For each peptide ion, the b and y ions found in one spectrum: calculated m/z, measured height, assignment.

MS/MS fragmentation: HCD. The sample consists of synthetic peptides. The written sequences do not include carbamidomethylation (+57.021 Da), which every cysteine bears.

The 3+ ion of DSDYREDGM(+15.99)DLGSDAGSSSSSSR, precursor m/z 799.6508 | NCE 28
203.066 24 b2
349.183 7 y3
436.215 14 y4
523.247 29 y5
543.196 10 b9 2+
600.709 19 b10 2+
610.279 41 y6
697.311 27 y7
754.333 100 y8
786.791 19 b14 2+
822.310 11 b15 2+
825.370 46 y9
940.397 35 y10
1027.429 7 y11
1084.450 15 y12
1085.384 20 b9
1141.459 32 y22 2+
1313.495 7 b11

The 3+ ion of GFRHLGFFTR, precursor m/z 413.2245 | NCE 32
175.119 22 y1
205.097 5 b2
212.121 1 y3 2+
249.632 19 b4 2+
276.167 17 y2
285.655 1 y4 2+
306.174 5 b5 2+
334.685 15 b6 2+
361.198 52 b3
370.708 1 y6 2+
408.219 4 b7 2+
423.235 45 y3
439.238 3 y7 2+
481.753 1 b8 2+
498.257 75 b4
517.288 9 y8 2+
570.303 35 y4
590.822 3 y9 2+
611.341 3 b5
627.325 100 y5
668.363 11 b6
740.409 12 y6
815.431 3 b7
877.468 1 y7

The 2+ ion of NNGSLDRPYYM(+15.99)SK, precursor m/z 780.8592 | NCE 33
147.113 50 y1
229.093 65 b2
234.145 100 y2
286.115 20 b3
373.147 11 b4
381.180 31 y3
544.244 25 y4
601.258 14 b6
666.816 14 y11 2+
723.838 24 y12 2+
757.359 19 b7
804.360 21 y6
960.461 17 y7
1017.475 30 b9
1180.538 34 b10
1188.572 11 y9
1327.574 18 b11
1332.625 26 y11

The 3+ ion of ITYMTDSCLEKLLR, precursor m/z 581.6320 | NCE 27
175.119 3 y1
215.139 25 b2
288.203 2 y2
378.202 2 b3
401.287 3 y3
466.273 1 y7 2+
509.243 1 b4
509.789 8 y8 2+
529.382 3 y4
567.303 8 y9 2+
617.827 48 y10 2+
658.425 3 y5
683.347 49 y11 2+
764.879 100 y12 2+
771.509 2 y6
815.402 46 y13 2+
931.539 2 y7
1018.571 4 y8
1133.598 3 y9
1234.646 7 y10
1365.687 1 y11
1455.686 1 b12

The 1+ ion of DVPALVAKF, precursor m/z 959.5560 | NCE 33
166.086 5 y1
215.103 9 b2
294.181 35 y2
312.155 26 b3
365.218 26 y3
383.193 68 b4
464.287 17 y4
496.277 100 b5
577.371 8 y5
595.345 29 b6
666.382 10 b7
745.461 35 y7
844.529 5 y8

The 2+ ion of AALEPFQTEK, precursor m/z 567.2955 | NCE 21
143.081 9 b2
147.113 1 y1
256.166 23 b3
276.155 1 y2
375.195 12 y6 2+
377.203 3 y3
385.208 35 b4
439.716 2 y7 2+
482.261 1 b5
496.258 22 y8 2+
505.262 1 y4
531.777 4 y9 2+
629.329 1 b6
652.330 2 y5
749.383 100 y6
757.388 1 b7
858.436 1 b8
878.425 25 y7
987.478 1 b9
991.509 10 y8
1062.547 1 y9

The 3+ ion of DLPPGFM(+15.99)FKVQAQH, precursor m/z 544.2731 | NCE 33
156.077 100 y1
229.118 15 b2
242.119 1 y4 2+
284.135 4 y2
291.653 2 y5 2+
326.171 3 b3
355.172 9 y3
355.701 1 y6 2+
429.235 1 y7 2+
483.231 7 y4
502.753 3 y8 2+
525.260 2 b9 2+
576.287 5 y9 2+
582.299 10 y5
604.798 9 y10 2+
627.314 1 b6
653.324 60 y11 2+
701.850 33 y12 2+
710.394 2 y6
758.392 1 y13 2+
857.463 3 y7
1004.498 1 y8
1151.567 2 y9
1208.588 1 y10

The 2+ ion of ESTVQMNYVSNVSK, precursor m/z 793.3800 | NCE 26
147.113 8 y1
217.082 5 b2
234.145 33 y2
318.130 25 b3
333.213 9 y3
417.198 13 b4
447.256 11 y4
534.288 57 y5
545.257 10 b5
585.285 15 y10 2+
633.357 35 y6
634.819 7 y11 2+
685.343 5 y12 2+
728.859 1 y13 2+
790.340 3 b7
796.420 31 y7
910.463 67 y8
953.403 4 b8
1041.503 94 y9
1052.472 5 b9
1169.562 100 y10
1268.630 17 y11
1352.615 3 b12
1369.678 4 y12
1439.647 1 b13

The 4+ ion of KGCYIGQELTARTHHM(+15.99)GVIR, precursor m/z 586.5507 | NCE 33
175.119 100 y1
186.124 8 b2
288.203 64 y2
340.165 5 b6 2+
346.154 6 b3
364.697 33 y6 2+
444.293 24 y4
468.716 3 b8 2+
469.926 9 y12 3+
509.218 19 b4
574.634 16 y15 3+
591.328 17 y5
597.320 16 y10 2+
612.328 5 y16 3+
622.302 20 b5
633.970 4 b16 3+
647.844 36 y11 2+
679.323 16 b6
704.385 21 y12 2+
720.026 5 y18 3+
728.387 10 y6
739.034 6 y19 3+
768.907 19 y13 2+
807.382 11 b7
808.404 31 b14 2+
832.936 6 y14 2+
861.447 26 y15 2+
936.424 11 b8
999.521 4 y17 2+

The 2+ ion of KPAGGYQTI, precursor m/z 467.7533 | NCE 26
132.102 44 y1
226.155 4 b2
233.150 70 y2
287.653 1 b6 2+
297.192 5 b3
351.682 17 b7 2+
354.214 2 b4
361.208 2 y3
402.206 21 b8 2+
411.235 4 b5
574.298 27 b6
702.357 100 b7
709.352 1 y7
803.405 62 b8
806.404 1 y8

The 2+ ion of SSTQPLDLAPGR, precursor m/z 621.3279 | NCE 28
175.071 9 b2
175.119 5 y1
232.140 1 y2
329.193 19 y3
400.230 13 y4
404.178 9 b4
419.743 20 y8 2+
483.772 5 y9 2+
513.314 10 y5
534.296 1 y10 2+
614.314 3 b6
628.341 11 y6
741.425 6 y7
838.478 100 y8

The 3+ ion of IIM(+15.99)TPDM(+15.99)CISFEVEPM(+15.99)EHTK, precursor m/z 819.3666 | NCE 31
147.113 7 y1
227.175 41 b2
248.160 9 y2
374.211 37 b3
379.679 22 y6 2+
385.219 19 y3
475.258 8 b4
493.734 2 y8 2+
514.262 12 y4
661.297 5 y5
687.338 6 b6
758.350 100 y6
834.374 3 b7
885.381 3 y14 2+
887.393 34 y7
986.461 33 y8
991.421 12 y16 2+
994.404 9 b8
1107.488 3 b9
1115.504 24 y9
1194.520 6 b10
1262.572 15 y10
1349.604 30 y11

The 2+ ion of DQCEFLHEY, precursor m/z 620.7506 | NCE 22
182.081 12 y1
244.093 100 b2
311.124 5 y2
404.123 26 b3
448.183 44 y3
465.692 1 b7 2+
499.208 23 y7 2+
530.214 15 b8 2+
533.166 15 b4
561.267 25 y4
563.237 8 y8 2+
680.234 10 b5
708.335 37 y5
793.319 9 b6
837.378 38 y6
930.377 5 b7
997.408 96 y7
1059.420 4 b8